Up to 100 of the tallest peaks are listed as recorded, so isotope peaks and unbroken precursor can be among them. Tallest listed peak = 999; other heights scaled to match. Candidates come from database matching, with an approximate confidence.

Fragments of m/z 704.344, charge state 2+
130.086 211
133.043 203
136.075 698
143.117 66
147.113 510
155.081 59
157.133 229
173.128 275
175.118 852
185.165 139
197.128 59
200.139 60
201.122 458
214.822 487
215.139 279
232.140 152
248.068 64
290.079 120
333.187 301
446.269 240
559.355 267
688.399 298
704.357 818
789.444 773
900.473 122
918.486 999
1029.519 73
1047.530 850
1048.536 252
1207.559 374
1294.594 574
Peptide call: LSM[+15.9949]ENEELLWK (confident)
PTMs: oxidation on M3
Chemical formula: C62H98N14O21S
Explained intensity: 32%
Bond coverage: 7 of 10
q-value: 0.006
Precursor neutral mass: 1406.673 Da
Order taken from the database: M3-E6
Assignments:
130.086 y1-NH3
147.113 y1
173.128 a2
201.122 b2
333.187 y2
446.269 y3
559.355 y4
688.399 y5
1207.559 y9
1294.594 y10

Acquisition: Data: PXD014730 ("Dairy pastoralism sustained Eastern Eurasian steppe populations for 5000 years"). The sample: organism: Homo sapiens (ancient); material: dental calculus; extract: demineralized, SP3 protein extraction. Protease: trypsin. Instrument | Q Exactive.